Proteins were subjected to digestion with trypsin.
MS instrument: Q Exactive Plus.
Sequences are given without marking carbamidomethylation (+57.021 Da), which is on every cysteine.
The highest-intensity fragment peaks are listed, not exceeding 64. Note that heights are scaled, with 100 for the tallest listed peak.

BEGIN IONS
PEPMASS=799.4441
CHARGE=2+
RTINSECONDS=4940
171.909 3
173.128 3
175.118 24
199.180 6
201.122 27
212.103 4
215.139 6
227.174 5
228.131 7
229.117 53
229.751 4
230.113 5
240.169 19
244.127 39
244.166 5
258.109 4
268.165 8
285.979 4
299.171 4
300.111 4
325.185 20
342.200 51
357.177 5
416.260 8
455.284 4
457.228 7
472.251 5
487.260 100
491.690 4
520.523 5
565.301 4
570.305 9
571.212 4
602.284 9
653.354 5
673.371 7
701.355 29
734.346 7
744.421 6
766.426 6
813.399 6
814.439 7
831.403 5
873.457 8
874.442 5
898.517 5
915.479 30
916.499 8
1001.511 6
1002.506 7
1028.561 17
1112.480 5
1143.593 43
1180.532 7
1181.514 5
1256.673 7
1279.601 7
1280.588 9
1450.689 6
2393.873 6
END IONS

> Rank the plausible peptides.
DLLIDLTLVDPSGAR (prob. 99%)

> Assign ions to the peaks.
- y1, 175.118
- y5, 487.260
- y6, 602.284
- y7, 701.355
- y8, 814.439
- y9, 915.479
- y10, 1028.561
- y11, 1143.593
- y12, 1256.673
- b2, 229.117
- b3, 342.200
- b4, 455.284
- b5, 570.305
- b7-H2O, 766.426
- a2, 201.122
- internal LL-CO, 199.180
- internal LT, 215.139
- internal LL, 227.174

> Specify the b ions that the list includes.
b2, b3, b4 and b5.

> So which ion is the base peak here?
The m/z 487.260 peak is y5, meaning the last 5 residues (PSGAR), charge 1+.

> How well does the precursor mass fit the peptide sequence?
Calculated m/z 799.4434 implies an error of +0.9 ppm.

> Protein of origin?
Uncharacterized protein (PTTT1_LOCUS35928, A0A8J9THH3), residues 111 to 125.